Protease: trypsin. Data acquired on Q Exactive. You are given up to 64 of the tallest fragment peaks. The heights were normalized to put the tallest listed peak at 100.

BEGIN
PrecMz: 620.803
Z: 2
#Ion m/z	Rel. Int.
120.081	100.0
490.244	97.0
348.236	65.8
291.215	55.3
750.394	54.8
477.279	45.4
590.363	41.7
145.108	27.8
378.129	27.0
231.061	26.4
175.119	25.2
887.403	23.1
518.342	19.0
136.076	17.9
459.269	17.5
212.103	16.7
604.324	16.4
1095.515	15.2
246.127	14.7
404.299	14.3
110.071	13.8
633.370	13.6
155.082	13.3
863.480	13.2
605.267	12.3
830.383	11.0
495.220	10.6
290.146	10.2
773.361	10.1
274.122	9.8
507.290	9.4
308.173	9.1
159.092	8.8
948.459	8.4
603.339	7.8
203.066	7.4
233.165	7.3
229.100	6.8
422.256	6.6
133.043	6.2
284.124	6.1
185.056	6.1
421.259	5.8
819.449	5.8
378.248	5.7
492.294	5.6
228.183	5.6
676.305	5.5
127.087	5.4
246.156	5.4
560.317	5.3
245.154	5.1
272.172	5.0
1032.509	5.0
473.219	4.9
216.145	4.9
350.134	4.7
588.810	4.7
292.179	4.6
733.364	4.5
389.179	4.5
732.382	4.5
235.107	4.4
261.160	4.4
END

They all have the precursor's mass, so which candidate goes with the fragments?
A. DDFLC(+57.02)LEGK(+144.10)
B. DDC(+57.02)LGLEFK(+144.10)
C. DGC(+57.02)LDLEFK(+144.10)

A, namely DDFLC(+57.02)LEGK(+144.10). b and y ions matched in the spectrum: 8 for A, 2 for B and 1 for C.

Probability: 99%
Annotated peaks:
120.081	immonium F
133.043	immonium C(cam)
145.108	cleaved tag
203.066	a2
231.061	b2
233.165	int(FL-28)
246.127	int(LC(+57.02)-28)
261.160	int(FL)
274.122	int(LC(+57.02))
291.215	y1
348.236	y2
350.134	a3
378.129	b3
459.269	y3-18
477.279	y3
590.363	y4
732.382	y5-18
733.364	y5-17
750.394	y5
863.480	y6